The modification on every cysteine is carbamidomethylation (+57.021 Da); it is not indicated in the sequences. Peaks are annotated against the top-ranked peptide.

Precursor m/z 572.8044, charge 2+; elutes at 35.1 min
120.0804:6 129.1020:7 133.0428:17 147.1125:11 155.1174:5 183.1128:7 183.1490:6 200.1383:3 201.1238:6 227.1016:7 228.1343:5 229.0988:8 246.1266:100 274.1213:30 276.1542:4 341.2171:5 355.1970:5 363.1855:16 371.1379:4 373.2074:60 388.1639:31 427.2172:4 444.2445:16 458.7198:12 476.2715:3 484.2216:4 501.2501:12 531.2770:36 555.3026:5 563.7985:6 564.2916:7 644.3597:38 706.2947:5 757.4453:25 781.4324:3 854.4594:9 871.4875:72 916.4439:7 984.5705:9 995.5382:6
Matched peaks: y1-H2O (129.1020), a1 (133.0428), y1 (147.1125), int. LS-H2O (183.1128), int. LN-CO (200.1383), int. LS (201.1238), int. PE (227.1016), int. LN (228.1343), a2 (246.1266), b2 (274.1213), y2 (276.1542), int. LNL (341.2171), y3-H2O (355.1970), b3-NH3 (371.1379), y3 (373.2074), b3 (388.1639), y4-NH3 (427.2172), y4 (444.2445), b4-NH3 (484.2216), b4 (501.2501), y5 (531.2770), parent-H2O++ (563.7985), parent-NH3++ (564.2916), y6 (644.3597), y7 (757.4453), y8-NH3 (854.4594), y8 (871.4875), y9 (984.5705)
Call: CLNLLSAPEK
Posterior probability: 99%
Formula: C49H85N13O16S | Precursor mass error: -1.4 ppm

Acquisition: Recorded for this sample: run type: standard; material: synthetic tryptic peptide pool. Measured on Orbitrap Fusion ETD (HCD). Origin: chemical peptide synthesis.